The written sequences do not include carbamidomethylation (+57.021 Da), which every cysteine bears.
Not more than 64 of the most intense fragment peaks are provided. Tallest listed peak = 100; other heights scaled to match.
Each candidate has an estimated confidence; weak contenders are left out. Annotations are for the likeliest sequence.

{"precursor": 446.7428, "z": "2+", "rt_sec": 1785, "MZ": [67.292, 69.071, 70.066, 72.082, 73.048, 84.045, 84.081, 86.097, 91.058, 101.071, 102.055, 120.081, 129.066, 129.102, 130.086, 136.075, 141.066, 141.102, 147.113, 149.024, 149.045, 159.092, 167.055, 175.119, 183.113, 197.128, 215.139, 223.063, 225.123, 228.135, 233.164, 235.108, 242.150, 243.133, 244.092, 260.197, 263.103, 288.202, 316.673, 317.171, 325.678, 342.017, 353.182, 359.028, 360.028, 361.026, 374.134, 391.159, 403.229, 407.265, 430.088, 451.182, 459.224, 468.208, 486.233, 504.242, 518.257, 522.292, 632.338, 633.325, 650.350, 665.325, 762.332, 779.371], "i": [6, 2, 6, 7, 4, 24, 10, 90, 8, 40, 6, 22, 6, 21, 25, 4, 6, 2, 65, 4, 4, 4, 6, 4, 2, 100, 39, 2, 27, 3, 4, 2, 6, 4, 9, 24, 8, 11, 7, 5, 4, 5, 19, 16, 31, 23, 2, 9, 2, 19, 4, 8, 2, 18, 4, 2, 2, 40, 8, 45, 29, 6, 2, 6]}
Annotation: imm E-H2O at 84.045, imm K-NH3 at 84.081, imm L/I at 86.097, imm Q at 101.071, a1 at 102.055, imm F at 120.081, y1-H2O at 129.102, y1-NH3 at 130.086, y1 at 147.113, a2 at 215.139, b2-H2O at 225.123, int DF-CO at 235.108, int LQ at 242.150, b2 at 243.133, int QD at 244.092, y2 at 260.197, int DF at 263.103, y5-H2O++ at 316.673, y5++ at 325.678, b3-H2O at 353.182, int QDF at 391.159, y3 at 407.265, b4-H2O at 468.208, int LQDF at 504.242, y4 at 522.292, y5-H2O at 632.338, y5-NH3 at 633.325, y5 at 650.350
Top hit: ELQDFIK (99%)
Theoretical neutral mass: 891.4702 Da
Backbone bonds with an ion: 5 of 6
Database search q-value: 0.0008
Organism: Nezara viridula
Neutral mass: 891.471 Da
Residues whose order the peaks leave open: E1-L2

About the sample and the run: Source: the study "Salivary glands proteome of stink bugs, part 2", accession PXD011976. Sample organism: Nezara viridula. Conditions of this sample: material: salivary glands; sex and stage: mature female; extract: soluble protein extract, trypsin digest. The protein sample was treated with trypsin for digestion. The instrument was Q Exactive Plus.